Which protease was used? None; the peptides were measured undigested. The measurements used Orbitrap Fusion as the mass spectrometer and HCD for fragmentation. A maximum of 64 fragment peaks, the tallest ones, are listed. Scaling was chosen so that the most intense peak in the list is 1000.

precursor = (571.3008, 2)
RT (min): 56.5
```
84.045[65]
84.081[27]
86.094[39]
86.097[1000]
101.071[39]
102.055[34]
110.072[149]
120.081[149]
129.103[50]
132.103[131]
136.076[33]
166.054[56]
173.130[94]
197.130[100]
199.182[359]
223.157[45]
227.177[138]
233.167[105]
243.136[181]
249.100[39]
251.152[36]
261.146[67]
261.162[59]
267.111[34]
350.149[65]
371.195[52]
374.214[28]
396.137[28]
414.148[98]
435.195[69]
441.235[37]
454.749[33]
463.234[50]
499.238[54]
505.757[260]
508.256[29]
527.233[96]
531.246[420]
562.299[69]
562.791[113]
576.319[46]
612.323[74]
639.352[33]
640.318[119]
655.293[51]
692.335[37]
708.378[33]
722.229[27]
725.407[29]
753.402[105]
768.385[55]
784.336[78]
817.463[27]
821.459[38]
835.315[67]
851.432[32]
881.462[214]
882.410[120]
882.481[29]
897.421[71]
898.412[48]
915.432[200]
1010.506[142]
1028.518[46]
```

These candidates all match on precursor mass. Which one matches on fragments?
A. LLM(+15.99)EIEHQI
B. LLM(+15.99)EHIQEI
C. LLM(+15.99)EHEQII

The answer is LLM(+15.99)EHIQEI, option B.

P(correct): 99%
Peak annotations:
ion	m/z
E-18 immonium	84.045
L/I immonium	86.097
Q immonium	101.071
E immonium	102.055
H immonium	110.072
y1	132.103
a2	199.182
int HI-28	223.157
b2	227.177
y2-18	243.136
int EH-18	249.100
int HI	251.152
y2	261.146
int EH	267.111
y3-18	371.195
b3	374.214
int M(+15.99)EH-18	396.137
int M(+15.99)EH	414.148
b7^2	441.235
b8^2	505.757
int EHIQ	508.256
int LM(+15.99)EH	527.233
prec-18^2	562.299
prec-17^2	562.791
b5-64	576.319
a5	612.323
y5	639.352
b5	640.318
a6	725.407
b6	753.402
b7-64	817.463
y7-64	851.432
b7	881.462
y7-18	897.421
y7-17	898.412
y7	915.432
b8	1010.506
y8	1028.518